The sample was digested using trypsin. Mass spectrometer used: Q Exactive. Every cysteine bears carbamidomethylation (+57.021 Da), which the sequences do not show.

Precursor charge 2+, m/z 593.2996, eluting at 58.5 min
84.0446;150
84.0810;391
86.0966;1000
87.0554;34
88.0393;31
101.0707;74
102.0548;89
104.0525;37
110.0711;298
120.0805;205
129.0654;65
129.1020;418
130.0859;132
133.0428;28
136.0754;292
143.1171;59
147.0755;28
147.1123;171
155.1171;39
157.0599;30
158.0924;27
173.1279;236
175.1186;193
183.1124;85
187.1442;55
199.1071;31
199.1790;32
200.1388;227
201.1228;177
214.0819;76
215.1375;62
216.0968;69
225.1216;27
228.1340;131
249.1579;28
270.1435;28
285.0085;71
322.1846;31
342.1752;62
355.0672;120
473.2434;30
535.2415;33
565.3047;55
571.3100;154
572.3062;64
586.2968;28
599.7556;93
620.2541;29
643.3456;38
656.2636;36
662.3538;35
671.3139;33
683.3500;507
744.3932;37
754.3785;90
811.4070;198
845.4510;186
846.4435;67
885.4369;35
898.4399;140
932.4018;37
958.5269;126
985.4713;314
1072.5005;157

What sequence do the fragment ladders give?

Precursor: m/z 593.2996; charge: 2+; neutral mass: 1184.585 Da.

y series | from C-terminus | start H2O + H+ (19.018):
y1 175.1186: +156.1008 = R
y2 322.1846: +147.0660 = F
y4 586.2968: +264.1122 = a gap that could be T + Y
y5 683.3500: +97.0532 = P
y 811.4070: +128.0570 = a gap that could be Q, or A + G
y 898.4399: +87.0329 = S
y 985.4713: +87.0314 = S
y 1072.5005: +87.0292 = S
Last y ion to MH+: 113.09 = L/I

Reading, N- to C-terminus: LSSS[gap 128.0570]P[gap 264.1122]FR (unresolved stretches are given as masses). Mass does not tell L from I, so L stands for either.

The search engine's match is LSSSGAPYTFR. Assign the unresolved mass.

128.0570 = GA (calculated 128.059)
264.1122 = YT (calculated 264.111)
The whole peptide comes to 1184.583 Da, against 1184.585 measured.

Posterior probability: 99%
Peak annotations: imm L/I at 86.10, internal GA-CO at 101.07, imm F at 120.08, internal GA at 129.07, imm Y at 136.08, y1-NH3 at 158.09, a2 at 173.13, y1 at 175.12, b2-H2O at 183.11, b2 at 201.12, internal SGA at 216.10, b3-H2O at 270.14, y2 at 322.18, y5(2+) at 342.18, y4 at 586.30, y5 at 683.35, y7 at 811.41, y8 at 898.44, y9 at 985.47, y10 at 1072.50